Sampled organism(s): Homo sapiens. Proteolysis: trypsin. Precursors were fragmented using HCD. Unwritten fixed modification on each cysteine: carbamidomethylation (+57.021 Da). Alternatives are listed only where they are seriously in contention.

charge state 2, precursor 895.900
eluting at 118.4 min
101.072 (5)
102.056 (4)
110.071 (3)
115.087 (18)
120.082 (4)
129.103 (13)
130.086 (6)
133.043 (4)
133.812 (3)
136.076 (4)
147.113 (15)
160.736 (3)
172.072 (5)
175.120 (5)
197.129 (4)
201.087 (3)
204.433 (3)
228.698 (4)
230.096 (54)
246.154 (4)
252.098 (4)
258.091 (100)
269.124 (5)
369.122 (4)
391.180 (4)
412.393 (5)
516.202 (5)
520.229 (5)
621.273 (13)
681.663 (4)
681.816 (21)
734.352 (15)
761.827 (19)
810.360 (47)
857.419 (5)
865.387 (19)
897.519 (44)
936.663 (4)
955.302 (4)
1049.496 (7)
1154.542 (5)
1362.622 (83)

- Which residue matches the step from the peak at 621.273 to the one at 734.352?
  Difference 113.079, in line with leucine or isoleucine (L/I) (residue mass 113.084).

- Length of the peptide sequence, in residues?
  The peptide is 15 residues long.

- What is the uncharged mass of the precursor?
  Applying (m/z − 1.00728) × 2 yields 1789.785 Da.

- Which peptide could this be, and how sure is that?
  [Carbamyl]-QPCPSESDIITEEDK - very strong

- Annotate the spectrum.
  101.072 immonium Q
102.056 immonium E
129.103 y1-H2O
130.086 y1-NH3
133.043 immonium C(cam)
147.113 y1
172.072 b1
230.096 internal PC-CO
252.098 b2-NH3
258.091 internal PC
269.124 b2
391.180 y3
520.229 y4
621.273 y5
681.816 y12^2+
734.352 y6
761.827 y13^2+
810.360 y14^2+
1049.496 y9
1362.622 y12

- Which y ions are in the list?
  y1, y3, y4, y5, y6, y9, y12, y13 and y14.